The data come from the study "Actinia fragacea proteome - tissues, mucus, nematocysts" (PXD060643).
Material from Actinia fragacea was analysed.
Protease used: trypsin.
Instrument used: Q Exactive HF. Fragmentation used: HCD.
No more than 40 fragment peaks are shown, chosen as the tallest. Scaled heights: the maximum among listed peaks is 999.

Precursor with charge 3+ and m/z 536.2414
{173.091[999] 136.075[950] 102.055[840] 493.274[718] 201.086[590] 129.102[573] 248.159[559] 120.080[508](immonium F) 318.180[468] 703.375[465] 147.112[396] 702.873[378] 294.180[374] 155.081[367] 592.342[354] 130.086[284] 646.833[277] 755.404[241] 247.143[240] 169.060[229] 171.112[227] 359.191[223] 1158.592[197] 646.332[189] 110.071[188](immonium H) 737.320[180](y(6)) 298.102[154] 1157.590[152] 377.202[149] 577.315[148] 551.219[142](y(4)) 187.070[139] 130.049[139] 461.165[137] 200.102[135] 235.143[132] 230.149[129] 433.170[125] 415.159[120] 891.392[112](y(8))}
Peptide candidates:
1) HGFC(cam)TLGPSVDC(cam)TR, 60%